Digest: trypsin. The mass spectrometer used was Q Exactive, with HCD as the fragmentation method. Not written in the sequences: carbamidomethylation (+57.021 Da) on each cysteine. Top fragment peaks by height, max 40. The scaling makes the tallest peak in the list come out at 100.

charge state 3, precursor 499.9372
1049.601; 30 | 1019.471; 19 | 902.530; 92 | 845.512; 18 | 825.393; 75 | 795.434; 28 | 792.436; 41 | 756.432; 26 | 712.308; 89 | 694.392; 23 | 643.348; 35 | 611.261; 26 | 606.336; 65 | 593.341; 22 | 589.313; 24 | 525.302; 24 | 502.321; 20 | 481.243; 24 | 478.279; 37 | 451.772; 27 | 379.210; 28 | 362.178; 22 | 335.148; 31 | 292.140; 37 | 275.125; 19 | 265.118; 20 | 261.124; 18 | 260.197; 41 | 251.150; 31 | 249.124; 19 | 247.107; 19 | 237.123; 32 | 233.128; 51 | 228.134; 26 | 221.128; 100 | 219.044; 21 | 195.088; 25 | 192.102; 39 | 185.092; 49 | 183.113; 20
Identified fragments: y2 = 260.197 | y4 = 502.321 | y8 = 845.512 | y9 = 902.530 | y9^2+ = 451.772 | y10 = 1049.601 | y10^2+ = 525.302
Peptide call: SYPTFGGGTKLEIK
Est. probability: 0.90
Modified residues: none | Calculated mass: 1496.7875 Da | Mass error: +1.5 ppm | Bond coverage: 5 of 13 | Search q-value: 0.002 | Precursor neutral mass: 1496.790 Da | Peptide ends: one end was not made by the enzyme